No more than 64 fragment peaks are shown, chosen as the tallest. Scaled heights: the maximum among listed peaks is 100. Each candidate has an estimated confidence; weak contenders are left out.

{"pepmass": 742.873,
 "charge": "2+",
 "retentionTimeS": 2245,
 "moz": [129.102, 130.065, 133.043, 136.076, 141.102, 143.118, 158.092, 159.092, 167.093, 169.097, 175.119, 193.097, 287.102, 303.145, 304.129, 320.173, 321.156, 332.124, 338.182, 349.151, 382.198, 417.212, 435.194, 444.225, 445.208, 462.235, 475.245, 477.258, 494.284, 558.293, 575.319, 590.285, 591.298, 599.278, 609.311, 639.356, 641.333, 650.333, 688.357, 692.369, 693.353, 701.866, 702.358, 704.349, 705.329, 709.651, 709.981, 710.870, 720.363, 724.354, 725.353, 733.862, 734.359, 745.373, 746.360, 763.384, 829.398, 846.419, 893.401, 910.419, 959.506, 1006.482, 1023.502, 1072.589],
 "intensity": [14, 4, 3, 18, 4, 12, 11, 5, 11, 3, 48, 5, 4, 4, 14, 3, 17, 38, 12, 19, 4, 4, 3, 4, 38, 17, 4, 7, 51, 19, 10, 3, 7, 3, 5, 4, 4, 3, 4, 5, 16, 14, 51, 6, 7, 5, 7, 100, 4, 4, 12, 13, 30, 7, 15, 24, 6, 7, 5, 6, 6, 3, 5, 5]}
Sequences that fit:
#1 [Carbamidomethyl]-QYLLM[Oxidation]PGDYRR	moderate, 70%
#2 [Carbamidomethyl]-QYLLM[Oxidation]PGDRYR	very low, 5%
Observed mass: 1483.731 Da
Peaks accounted for, taking the likeliest candidate: y1 = 175.119, y3 = 494.284, y4 = 609.311, y6 = 763.384, y6^2 = 382.198, y7 = 910.419, y8 = 1023.502, y10^2 = 650.333, b2 = 349.151, b3 = 462.235, b4 = 575.319, y3-NH3 = 477.258, y4-H2O = 591.298, y6-H2O = 745.373, y6-NH3 = 746.360, y7-CH4SO = 846.419, y7-NH3 = 893.401, y8-CH4SO = 959.506, y8-NH3 = 1006.482, y9-CH4SO = 1072.589, b2-NH3 = 332.124, b3-H2O = 444.225, b3-NH3 = 445.208, b4-NH3 = 558.293, b5-H2O = 704.349, b5-NH3 = 705.329, a1 = 158.092, a2 = 321.156, precursor-CH4SO^2 = 710.870, precursor-H2O^2 = 733.862, precursor-NH3^2 = 734.359, YR internal = 320.173, imm. Y = 136.076

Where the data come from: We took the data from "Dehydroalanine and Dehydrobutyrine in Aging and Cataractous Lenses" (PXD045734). The sample comes from Homo sapiens. The sample: material: lens fiber cells; extract: urea-insoluble fraction; lens region: inner nucleus. Enzyme used for proteolysis: trypsin. Spectra from Q Exactive, fragmentation method HCD.